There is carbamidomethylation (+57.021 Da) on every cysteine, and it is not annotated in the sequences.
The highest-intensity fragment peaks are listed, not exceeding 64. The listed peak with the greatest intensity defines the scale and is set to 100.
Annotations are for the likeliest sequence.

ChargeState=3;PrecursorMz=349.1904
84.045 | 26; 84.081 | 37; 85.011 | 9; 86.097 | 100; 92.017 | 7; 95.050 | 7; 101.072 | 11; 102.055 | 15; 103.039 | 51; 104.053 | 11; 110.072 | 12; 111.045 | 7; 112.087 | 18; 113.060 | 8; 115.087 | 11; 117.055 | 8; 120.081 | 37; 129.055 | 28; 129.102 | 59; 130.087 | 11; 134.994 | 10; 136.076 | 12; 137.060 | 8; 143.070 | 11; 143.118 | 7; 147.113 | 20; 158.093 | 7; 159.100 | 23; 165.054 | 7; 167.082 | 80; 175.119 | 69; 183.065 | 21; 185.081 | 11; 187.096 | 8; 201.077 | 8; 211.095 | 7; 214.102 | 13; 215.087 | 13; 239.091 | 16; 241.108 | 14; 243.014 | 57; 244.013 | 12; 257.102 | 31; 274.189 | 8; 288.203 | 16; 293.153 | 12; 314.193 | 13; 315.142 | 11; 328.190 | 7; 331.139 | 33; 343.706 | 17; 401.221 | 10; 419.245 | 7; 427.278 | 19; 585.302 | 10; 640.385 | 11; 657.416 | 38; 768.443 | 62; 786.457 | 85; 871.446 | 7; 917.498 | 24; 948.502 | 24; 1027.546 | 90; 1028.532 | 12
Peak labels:
175.119	y(1)+
657.416	y(5)+
786.457	y(6)+
917.498	y(7)+
871.446	b(7)+
158.093	y(1)-NH3+
314.193	y(2)-NH3+
427.278	y(3)-NH3+
640.385	y(5)-NH3+
768.443	y(6)-H2O+
101.072	a(1)+
84.045	immonium E-H2O
86.097	immonium L/I
102.055	immonium E
104.053	immonium M
112.087	immonium R-NH3
Best hit: QMENVLRR
Confidence: 95%
Chemical formula: C42H76N16O13S; Theoretical neutral mass: 1044.5498 Da; Precursor error: -0.5 ppm; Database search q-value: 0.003; Taxon: Saccharomyces cerevisiae; Residues whose order the peaks leave open: N4-R7

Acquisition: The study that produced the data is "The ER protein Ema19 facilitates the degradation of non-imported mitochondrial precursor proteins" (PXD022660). The study's record names Chlamydomonas reinhardtii and Saccharomyces cerevisiae. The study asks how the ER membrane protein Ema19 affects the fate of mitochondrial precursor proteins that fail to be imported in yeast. The sample: material: cell lysate; medium: full medium with 2% glucose; extract: GFP-Trap co-immunoprecipitation, on-bead tryptic digest. The proteins were cleaved with trypsin. Measurements were performed with Q Exactive HF as the instrument. The peak lists were processed by MaxQuant, which moves fragments of known charge to their 1+ m/z.